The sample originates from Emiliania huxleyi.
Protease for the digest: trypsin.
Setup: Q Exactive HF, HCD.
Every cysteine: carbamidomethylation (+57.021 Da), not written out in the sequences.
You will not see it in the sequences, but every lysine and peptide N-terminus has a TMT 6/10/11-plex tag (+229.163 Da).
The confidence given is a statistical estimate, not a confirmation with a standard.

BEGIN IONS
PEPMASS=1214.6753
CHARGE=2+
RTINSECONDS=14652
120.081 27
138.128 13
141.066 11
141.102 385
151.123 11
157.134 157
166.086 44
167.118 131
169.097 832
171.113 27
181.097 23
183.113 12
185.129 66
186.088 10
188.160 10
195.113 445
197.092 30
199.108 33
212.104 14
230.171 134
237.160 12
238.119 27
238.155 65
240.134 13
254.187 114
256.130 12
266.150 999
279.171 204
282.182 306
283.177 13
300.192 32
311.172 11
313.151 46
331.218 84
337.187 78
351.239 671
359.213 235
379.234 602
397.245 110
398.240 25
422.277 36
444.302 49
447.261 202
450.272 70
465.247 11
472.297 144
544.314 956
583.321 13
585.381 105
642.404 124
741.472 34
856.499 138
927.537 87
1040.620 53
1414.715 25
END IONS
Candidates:
- EILGVDALYPTGGLGGAAPPAIF: 50%
- ELLGVDALYPTGGLGGAAPPAIF: 50%
Neutral mass: 2427.336 Da
Fragment matches for the leading candidate: imm F at 120.081 | y(1)+ at 166.086 | GGA internal at 186.088 | tag ion at 230.171 | PTG-H2O internal at 238.119 | AAP internal at 240.134 | PTG internal at 256.130 | APP internal at 266.150 | y(2)+ at 279.171 | PAI internal at 282.182 | PTGG internal at 313.151 | a(1)+ at 331.218 | AAPP internal at 337.187 | b(1)+ at 359.213 | PPAI internal at 379.234 | a(2)+ at 444.302 | y(4)+ at 447.261 | b(2)+ at 472.297 | y(5)+ at 544.314 | b(3)+ at 585.381 | b(4)+ at 642.404 | b(5)+ at 741.472 | b(6)+ at 856.499 | b(7)+ at 927.537 | b(8)+ at 1040.620